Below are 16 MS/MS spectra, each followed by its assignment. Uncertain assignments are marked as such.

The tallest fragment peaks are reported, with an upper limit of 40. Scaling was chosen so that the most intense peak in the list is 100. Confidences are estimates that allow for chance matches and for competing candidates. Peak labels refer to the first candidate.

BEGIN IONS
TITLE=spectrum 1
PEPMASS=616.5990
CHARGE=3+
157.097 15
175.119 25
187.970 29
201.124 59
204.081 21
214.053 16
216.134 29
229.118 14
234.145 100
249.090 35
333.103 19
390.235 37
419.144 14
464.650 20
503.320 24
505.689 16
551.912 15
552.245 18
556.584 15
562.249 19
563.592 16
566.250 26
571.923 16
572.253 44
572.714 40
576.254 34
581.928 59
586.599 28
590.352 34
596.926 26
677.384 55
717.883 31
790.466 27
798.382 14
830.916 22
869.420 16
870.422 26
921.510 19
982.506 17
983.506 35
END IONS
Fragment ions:
y2 234.15
y7 677.38
y4 390.24
y6 590.35
y13++ 717.88
y2-H2O 216.13
y8 790.47
y5 503.32
a2 204.08
y9 921.51
Proposed peptide: C(+57.02)AEIDREMISSLGVSK + an iron(III) ion in place of three protons (+52.911 Da) (site open) (confidence 0.90)

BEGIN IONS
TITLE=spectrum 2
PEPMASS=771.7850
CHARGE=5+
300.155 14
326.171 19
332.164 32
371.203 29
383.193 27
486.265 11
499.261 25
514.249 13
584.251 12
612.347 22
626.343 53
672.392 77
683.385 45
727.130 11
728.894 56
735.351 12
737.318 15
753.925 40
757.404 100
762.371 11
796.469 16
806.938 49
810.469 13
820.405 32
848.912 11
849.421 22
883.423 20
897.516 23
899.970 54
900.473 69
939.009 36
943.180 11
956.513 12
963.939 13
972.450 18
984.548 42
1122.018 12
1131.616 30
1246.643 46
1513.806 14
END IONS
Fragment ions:
y14++ 757.40
y17++ M+1 900.47
y13++ 728.89
y17++ 899.97
y15++ 806.94
y11 1246.64
y6 683.39
y9 984.55
b15++ 820.41
b3 332.16
y10 1131.62
y3 371.20
b4-CH4SO 383.19
y4 499.26
y8 897.52
y5 612.35
b17-H2O++ 883.42
internal PID 326.17
b18++ 972.45
y7 796.47
internal AIN(+0.98) 300.16
y14 1513.81
b18-NH3++ 963.94
b14+++ 514.25
y18++ 956.51
b5 584.25
b13++ 735.35
b21++ 1122.02
y13+++ 486.27
b16++ 848.91
Proposed peptide: M(+15.99)AIN(+0.98)HTGEKEVLEAVGSC(+57.02)LGEVGPIDFSTIAIQHSK (confidence 0.90)
Mods: oxidation on M1, deamidation on N4 and carbamidomethylation on C18 | Matched intensity: 75%

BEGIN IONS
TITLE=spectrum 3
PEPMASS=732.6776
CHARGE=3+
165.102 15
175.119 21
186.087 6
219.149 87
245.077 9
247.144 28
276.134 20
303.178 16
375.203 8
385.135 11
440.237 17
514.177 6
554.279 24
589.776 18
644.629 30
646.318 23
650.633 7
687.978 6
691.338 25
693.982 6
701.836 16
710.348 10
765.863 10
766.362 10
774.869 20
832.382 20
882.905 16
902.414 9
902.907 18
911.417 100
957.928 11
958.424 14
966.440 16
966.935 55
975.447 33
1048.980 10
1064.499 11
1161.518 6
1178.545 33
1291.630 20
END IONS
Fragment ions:
y15++ 911.42
a2 219.15
y16-NH3++ 966.94
y16++ 975.45
y9 1178.55
b2 247.14
y5 691.34
y4 554.28
y10++ 646.32
y1 175.12
y12++ 774.87
y10 1291.63
y13++ 832.38
internal FQ 276.13
y15-NH3++ 902.91
y9++ 589.78
y3 440.24
y14++ 882.91
y16-H2O++ 966.44
y2 303.18
y11-NH3++ 701.84
y8 1064.50
y17++ 1048.98
y12-NH3++ 766.36
y11++ 710.35
y12-H2O++ 765.86
y15-H2O++ 902.41
internal DE 245.08
b3 375.20
y16+++ 650.63
internal QG 186.09
y9-NH3 1161.52
Proposed peptide: VFQGTDEQLND(-18.01)LYHNHQR (confidence 0.85)
Mods: dehydration on D11 | Matched intensity: 88%

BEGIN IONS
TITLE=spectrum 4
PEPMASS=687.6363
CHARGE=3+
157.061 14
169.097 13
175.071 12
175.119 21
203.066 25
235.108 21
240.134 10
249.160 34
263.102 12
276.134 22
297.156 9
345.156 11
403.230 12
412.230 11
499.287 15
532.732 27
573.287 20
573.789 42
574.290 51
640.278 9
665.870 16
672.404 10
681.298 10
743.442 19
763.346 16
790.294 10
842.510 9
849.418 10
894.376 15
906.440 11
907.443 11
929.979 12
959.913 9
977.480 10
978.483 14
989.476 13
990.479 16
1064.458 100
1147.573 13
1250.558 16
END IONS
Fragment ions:
y8 1064.46
y8++ 532.73
y12++ 763.35
y10 1250.56
y3 412.23
y11-NH3++ 681.30
internal PEC(+57.02)EHH 790.29
y15+++ 640.28
y15++ 959.91
Proposed peptide: AAMN(+0.98)FFQSVPEC(+57.02)EHHQK (confidence 0.85)
Mods: deamidation on N4 and carbamidomethylation on C12 | Matched intensity: 29%

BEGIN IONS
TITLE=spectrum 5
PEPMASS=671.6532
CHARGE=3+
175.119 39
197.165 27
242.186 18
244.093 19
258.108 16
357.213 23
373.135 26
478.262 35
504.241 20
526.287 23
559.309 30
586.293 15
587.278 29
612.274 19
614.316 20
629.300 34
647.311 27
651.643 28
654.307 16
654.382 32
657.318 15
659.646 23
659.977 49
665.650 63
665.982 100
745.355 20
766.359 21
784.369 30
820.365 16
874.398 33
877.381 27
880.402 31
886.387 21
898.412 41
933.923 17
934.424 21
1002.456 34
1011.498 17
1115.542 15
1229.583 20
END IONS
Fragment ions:
precursor-NH3+++ 665.98
precursor-H2O+++ 665.65
y7 898.41
y1 175.12
y4 478.26
b8 1002.46
b7 874.40
y7-H2O 880.40
y6 784.37
y14-H2O++ 877.38
internal DQE 373.14
b3 357.21
y14++ 886.39
y15-NH3++ 934.42
y6-H2O 766.36
b6 745.36
b5 614.32
b10 1229.58
internal DQ 244.09
b2 242.19
y8 1011.50
y15-H2O++ 933.92
y13-NH3++ 820.37
internal QE 258.11
b9 1115.54
Proposed peptide: KLDQEMEQLNH(+15.99)H(+15.99)TTTR (confidence 0.35)

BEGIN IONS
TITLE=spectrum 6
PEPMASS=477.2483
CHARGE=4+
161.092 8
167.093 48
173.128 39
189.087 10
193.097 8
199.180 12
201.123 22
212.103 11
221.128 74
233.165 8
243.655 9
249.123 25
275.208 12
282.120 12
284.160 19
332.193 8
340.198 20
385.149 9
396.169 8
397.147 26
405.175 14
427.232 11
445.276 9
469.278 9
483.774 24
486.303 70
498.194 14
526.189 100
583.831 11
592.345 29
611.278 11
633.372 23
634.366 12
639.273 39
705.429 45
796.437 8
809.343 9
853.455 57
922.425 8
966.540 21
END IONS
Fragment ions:
b4 526.19
y4 486.30
y7 853.46
a1 167.09
internal SL-CO 173.13
b5 639.27
b3 397.15
y8++ 483.77
y5 633.37
internal SL 201.12
y8 966.54
internal PNK 340.20
a4 498.19
b7-H2O++ 405.18
b2 282.12
y2 275.21
internal PN 212.10
y7++ 427.23
a5 611.28
y10++ 583.83
internal TS 189.09
b7-H2O 809.34
y4-NH3 469.28
y4++ 243.66
internal TS-CO 161.09
b8-H2O 922.43
y6 796.44
Proposed peptide: H(+57.02)SDELTSLLGYFPNKK (confidence 0.60); or (+57.02)-HSDELTSLLGYFPNKK (confidence 0.15)
The site of the modification is ambiguous.

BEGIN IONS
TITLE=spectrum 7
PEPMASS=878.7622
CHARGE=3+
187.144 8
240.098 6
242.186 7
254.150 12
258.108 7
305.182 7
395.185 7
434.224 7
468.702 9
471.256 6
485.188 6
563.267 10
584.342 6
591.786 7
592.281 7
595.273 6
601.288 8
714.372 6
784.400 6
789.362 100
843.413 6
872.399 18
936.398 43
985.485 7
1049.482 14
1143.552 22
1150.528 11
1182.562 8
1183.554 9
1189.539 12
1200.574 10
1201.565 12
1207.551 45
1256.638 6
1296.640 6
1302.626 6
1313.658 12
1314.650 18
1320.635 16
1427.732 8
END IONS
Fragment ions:
y7 789.36
y11 1207.55
y8 936.40
y11-CH4SO 1143.55
y8-CH4SO 872.40
b11 1314.65
y12 1320.64
y9 1049.48
b10 1201.57
y11-H2O 1189.54
y10 1150.53
y5 563.27
b10-H2O 1183.55
y8++ 468.70
b10++ 601.29
b12 1427.73
y3 305.18
b2 242.19
y9-CH4SO 985.49
y4 434.22
b10-H2O++ 592.28
y7++ 395.19
y12-H2O 1302.63
y12-CH4SO 1256.64
b11-H2O 1296.64
internal PEEE 485.19
b12++ 714.37
b4 471.26
y11-H2O++ 595.27
b5 584.34
b14-H2O++ 784.40
Proposed peptide: LKNDIEEQ(+0.98)ETLLGTIM(+15.99)PEEESAK (confidence 0.40); or LKN(+0.98)DIEEQETLLGTIM(+15.99)PEEESAK (confidence 0.20)
The site of the modification is ambiguous.

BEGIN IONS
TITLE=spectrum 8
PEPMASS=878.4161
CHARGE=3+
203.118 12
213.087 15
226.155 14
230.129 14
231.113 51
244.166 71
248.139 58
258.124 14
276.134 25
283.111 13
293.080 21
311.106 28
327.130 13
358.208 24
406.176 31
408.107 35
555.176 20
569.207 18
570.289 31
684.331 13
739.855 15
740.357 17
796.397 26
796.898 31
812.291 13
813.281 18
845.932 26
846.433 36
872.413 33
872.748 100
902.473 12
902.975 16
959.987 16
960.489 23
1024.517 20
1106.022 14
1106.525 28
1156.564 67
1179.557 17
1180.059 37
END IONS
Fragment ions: none
Proposed peptide: no confident match

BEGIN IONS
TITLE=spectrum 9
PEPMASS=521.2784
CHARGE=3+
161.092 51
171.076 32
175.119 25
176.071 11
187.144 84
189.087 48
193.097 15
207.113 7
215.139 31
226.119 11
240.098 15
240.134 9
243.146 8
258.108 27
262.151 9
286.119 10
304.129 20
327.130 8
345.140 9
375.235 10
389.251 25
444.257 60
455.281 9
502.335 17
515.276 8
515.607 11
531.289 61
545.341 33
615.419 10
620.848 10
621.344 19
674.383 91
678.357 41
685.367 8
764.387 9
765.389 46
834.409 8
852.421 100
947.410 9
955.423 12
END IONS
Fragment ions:
y3 389.25
b2 304.13
y10-NH3++ 621.34
y4 502.34
precursor-NH3+++ 515.61
b1 176.07
y5 615.42
y10-H2O++ 620.85
b2-H2O 286.12
b7 947.41
y11-NH3++ 685.37
precursor-H2O+++ 515.28
Proposed peptide: (+27.99)-FQQEKEELINKK (confidence 0.35)

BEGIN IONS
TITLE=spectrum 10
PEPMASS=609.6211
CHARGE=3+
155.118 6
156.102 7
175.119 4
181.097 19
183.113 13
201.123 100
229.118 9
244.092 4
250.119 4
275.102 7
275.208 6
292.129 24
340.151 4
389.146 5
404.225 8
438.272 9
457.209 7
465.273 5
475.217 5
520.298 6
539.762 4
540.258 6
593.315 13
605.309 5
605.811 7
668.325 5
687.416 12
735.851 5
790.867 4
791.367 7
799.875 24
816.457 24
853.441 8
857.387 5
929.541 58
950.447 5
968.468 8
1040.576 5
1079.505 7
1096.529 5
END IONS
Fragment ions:
a2 201.12
y13++ 799.88
y3 438.27
b2 229.12
y8 968.47
y7 853.44
y10++ M+1 605.81
y13-H2O++ M+1 791.37
y9-NH3 1079.51
y9-NH3++ 540.26
y2 275.21
y10++ 605.31
y9 1096.53
y5 668.33
y9-H2O++ 539.76
b3-H2O 340.15
internal QD 244.09
y13-H2O++ 790.87
Proposed peptide: DIEN(-17.03)YIQDGKDDYKK (confidence 0.70)

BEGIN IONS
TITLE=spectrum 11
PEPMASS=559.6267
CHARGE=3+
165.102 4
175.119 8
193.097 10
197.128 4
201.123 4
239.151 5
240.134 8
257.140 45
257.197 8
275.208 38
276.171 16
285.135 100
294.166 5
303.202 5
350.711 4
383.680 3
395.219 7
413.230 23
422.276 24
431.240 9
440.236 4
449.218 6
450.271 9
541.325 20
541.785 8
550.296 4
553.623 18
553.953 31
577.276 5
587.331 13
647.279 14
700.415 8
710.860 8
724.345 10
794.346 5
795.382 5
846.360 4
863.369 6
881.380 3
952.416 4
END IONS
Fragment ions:
precursor-NH3+++ 553.95
precursor-H2O+++ 553.62
y4 587.33
y3 450.27
y5 700.42
y11++ 710.86
b2-NH3 240.13
y4++ 294.17
y2 303.20
b2-H2O 239.15
b7-H2O 846.36
y5++ 350.71
Proposed peptide: QKGYEEEIIHFK(+27.99)K (confidence 0.35)

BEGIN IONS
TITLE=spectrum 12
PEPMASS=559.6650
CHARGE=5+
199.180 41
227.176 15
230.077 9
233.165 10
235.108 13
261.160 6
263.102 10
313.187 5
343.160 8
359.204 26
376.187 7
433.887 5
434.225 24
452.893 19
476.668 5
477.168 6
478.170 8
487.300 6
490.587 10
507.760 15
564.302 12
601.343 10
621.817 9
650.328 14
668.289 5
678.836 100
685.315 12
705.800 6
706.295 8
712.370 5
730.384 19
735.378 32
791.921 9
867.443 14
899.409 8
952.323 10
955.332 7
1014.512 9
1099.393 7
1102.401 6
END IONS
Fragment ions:
y12++ 678.84
internal IL-CO 199.18
y13++ 735.38
y3 359.20
y7++ 434.23
y12+++ 452.89
y6 730.38
internal IL 227.18
y8++ 507.76
y7 867.44
y11++ 650.33
y9++ 564.30
b6 685.32
y13+++ 490.59
internal FI-CO 233.17
y5 601.34
b8 952.32
internal GGD 230.08
y14++ 791.92
y8 1014.51
y10++ 621.82
internal NEV 343.16
b9 1099.39
internal DLF 376.19
y4 487.30
internal FI 261.16
b3 313.19
y11+++ 433.89
b6-NH3 668.29
y6-H2O 712.37
Proposed peptide: LAQENEVDFILLGGDLFHENKPSR and an iron(III) ion in place of three protons (+52.911 Da), position not fixed by the fragments (confidence 0.90)

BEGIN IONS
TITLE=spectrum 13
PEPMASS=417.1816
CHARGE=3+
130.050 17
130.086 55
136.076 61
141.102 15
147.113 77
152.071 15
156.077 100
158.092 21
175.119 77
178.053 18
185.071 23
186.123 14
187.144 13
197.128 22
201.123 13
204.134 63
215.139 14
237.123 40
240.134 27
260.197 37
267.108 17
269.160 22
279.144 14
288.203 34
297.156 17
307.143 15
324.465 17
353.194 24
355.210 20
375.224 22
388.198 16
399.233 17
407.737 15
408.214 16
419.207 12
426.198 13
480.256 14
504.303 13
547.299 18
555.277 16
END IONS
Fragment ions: none
Proposed peptide: not identified

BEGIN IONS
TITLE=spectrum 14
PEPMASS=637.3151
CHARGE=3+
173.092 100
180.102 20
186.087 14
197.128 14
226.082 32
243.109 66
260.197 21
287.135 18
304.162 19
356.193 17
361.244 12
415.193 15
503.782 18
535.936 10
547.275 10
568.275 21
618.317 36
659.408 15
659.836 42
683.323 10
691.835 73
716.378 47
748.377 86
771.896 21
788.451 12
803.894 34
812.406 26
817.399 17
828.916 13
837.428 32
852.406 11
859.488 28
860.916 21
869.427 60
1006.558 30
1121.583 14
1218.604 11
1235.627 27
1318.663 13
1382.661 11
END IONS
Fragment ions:
b2 173.09
y12++ 748.38
y11++ 691.84
internal NQ 243.11
y14++ 869.43
y13-NH3++ 803.89
y13++ 812.41
y14-NH3++ 860.92
y2 260.20
b3 287.14
internal NQL 356.19
b4 415.19
internal AN 186.09
y3 361.24
y11 1382.66
y11-NH3++ 683.32
Proposed peptide: TANQLMNDFAEK(+57.02)ETLK (confidence 0.20); or TANQLM(+57.02)NDFAEKETLK (confidence 0.10)
The site of the modification is ambiguous.

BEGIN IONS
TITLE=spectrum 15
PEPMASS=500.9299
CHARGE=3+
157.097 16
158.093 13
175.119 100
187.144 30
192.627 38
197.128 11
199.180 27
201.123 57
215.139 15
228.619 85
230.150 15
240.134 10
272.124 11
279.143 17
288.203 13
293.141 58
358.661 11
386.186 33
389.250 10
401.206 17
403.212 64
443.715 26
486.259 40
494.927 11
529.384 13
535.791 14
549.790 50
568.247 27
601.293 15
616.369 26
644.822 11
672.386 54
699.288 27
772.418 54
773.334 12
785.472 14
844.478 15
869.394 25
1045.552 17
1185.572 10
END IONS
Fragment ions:
y1 175.12
b3++ 228.62
y3 403.21
b4++ 293.14
y6 672.39
b9++ 549.79
y3-NH3 386.19
b4-NH3 568.25
b5-NH3 699.29
b7++ 443.72
b7-NH3 869.39
y9 1045.55
y7 785.47
y1-NH3 158.09
precursor-H2O+++ 494.93
b5++ 358.66
internal VP 197.13
Proposed peptide: (+27.99)-RRDEMLGLVPMR (confidence 0.85)
Mods: formylation on the N-terminus | Matched intensity: 56%

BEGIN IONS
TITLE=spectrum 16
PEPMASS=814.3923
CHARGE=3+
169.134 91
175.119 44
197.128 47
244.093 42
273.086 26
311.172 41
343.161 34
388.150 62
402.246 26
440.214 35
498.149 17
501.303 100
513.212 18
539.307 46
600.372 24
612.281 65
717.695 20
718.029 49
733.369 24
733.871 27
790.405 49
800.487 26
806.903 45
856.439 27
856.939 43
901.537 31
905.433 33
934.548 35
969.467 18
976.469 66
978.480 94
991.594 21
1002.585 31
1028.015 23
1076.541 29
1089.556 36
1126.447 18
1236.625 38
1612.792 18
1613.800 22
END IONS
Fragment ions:
y8 976.47
b3 388.15
y18+++ M+1 718.03
y6 790.41
y4 539.31
y13++ 806.90
y1 175.12
y14++ M+1 856.94
internal PVN 311.17
y10 1236.63
y9 1089.56
internal PVNE 440.21
internal VNE 343.16
y7 905.43
y12++ M+1 733.87
y14++ 856.44
y3 402.25
b2-H2O 273.09
y12++ 733.37
y13 M+1 1613.80
y18+++ 717.70
y16-NH3++ 969.47
y13 1612.79
Proposed peptide: (+27.99)-DFPVNEVFTQFLADNHHQVR (confidence 0.85)
Mods: formylation on the N-terminus | Matched intensity: 54%

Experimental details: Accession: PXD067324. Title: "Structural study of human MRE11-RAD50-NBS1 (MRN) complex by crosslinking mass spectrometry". Sample origin: Homo sapiens. The peptides result from digestion with trypsin. Instrument = Orbitrap Exploris 480. Fragment peaks have been charge-reduced to 1+ wherever their charge could be determined.